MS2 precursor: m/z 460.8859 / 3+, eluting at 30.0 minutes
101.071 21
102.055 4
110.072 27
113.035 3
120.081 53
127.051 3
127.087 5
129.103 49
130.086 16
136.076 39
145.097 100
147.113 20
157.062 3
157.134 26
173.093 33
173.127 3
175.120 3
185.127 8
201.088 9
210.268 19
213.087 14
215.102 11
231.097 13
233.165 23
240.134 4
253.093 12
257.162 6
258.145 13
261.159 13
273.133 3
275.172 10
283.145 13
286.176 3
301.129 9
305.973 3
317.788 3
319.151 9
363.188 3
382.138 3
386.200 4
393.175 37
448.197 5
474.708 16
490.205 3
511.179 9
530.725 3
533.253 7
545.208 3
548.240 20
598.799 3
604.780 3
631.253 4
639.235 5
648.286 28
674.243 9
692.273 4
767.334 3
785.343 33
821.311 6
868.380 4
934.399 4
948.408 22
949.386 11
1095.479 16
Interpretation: TAIFYHDEEQK (very strong)
Modifications: none
Chemical formula: C62H89N15O21
Theoretical neutral mass: 1379.6357 Da
Bond coverage: 8 of 10
Protein: Multifunctional fusion protein (msrAB, Q185V3)
Protein positions: 98-108
Measured neutral mass: 1379.636 Da
Order not shown by the fragments: T1-A2
Labelled peaks:
101.071 21 immonium Q
102.055 4 immonium E
110.072 27 immonium H
113.035 3 ?
120.081 53 immonium F
127.051 3 ?
127.087 5 ?
129.103 49 y1-H2O
130.086 16 y1-NH3
136.076 39 immonium Y
145.097 100 a2
147.113 20 y1
157.062 3 ?
157.134 26 int(AI-CO)
173.093 33 b2
173.127 3 ?
175.120 3 ?
185.127 8 int(AI)
201.088 9 ?
210.268 19 ?
213.087 14 ?
215.102 11 ?
231.097 13 ?
233.165 23 int(IF-CO)
240.134 4 ?
253.093 12 int(HD)
257.162 6 y2-H2O
258.145 13 y2-NH3
261.159 13 int(IF)
273.133 3 int(YH-CO)
275.172 10 y2
283.145 13 ?
286.176 3 b3
301.129 9 int(YH)
305.973 3 ?
317.788 3 ?
319.151 9 ?
363.188 3 ?
382.138 3 int(HDE)
386.200 4 y3-H2O
393.175 37 y6^2
448.197 5 int(FYH)
474.708 16 y7^2
490.205 3 ?
511.179 9 int(HDEE)
530.725 3 ?
533.253 7 y4
545.208 3 ?
548.240 20 y8^2
598.799 3 ?
604.780 3 y9^2
631.253 4 y5-NH3
639.235 5 ?
648.286 28 y5
674.243 9 ?
692.273 4 ?
767.334 3 y6-H2O
785.343 33 y6
821.311 6 ?
868.380 4 ?
934.399 4 ?
948.408 22 y7
949.386 11 ?
1095.479 16 y8

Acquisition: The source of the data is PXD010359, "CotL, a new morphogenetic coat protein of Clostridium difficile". The sample under study is from Clostridioides difficile 630. Sample conditions: strain: 630; material: spores; extract: total spore proteins, urea 8 M. The proteins underwent trypsin digestion. Fragmentation by HCD; spectra measured on Q Exactive HF.